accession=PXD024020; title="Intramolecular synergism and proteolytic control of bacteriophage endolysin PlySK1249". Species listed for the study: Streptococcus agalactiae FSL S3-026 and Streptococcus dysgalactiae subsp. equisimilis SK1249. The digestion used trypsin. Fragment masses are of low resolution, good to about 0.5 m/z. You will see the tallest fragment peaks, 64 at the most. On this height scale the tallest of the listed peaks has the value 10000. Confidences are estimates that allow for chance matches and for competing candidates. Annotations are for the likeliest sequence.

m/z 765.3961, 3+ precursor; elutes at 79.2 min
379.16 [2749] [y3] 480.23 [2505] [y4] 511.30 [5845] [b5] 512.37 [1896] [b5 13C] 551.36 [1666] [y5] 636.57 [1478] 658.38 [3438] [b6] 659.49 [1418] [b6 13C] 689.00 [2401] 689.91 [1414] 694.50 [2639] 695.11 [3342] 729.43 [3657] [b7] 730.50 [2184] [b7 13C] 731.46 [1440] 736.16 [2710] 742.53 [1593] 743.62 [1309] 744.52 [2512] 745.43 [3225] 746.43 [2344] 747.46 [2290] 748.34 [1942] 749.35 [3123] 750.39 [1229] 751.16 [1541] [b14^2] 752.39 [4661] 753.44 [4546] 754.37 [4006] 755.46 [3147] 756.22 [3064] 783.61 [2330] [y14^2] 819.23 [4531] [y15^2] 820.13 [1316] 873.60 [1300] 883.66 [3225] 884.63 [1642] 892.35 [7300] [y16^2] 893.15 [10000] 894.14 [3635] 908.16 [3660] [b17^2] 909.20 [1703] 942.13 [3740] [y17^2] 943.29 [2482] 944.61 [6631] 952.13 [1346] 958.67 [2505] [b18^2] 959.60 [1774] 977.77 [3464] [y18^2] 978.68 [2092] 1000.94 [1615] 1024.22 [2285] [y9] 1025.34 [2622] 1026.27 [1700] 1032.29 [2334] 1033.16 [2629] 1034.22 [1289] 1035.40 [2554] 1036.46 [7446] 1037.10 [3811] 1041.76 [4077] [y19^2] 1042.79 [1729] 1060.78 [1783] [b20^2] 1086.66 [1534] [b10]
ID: IVQAVFAPFLLADDDQATGM[Oxidation]R
Chance of being right: 90%
Modified residues: oxidation on M20; Formula: C102H160N26O32S; Backbone bonds with an ion: 13 of 20; Precursor neutral mass: 2293.166 Da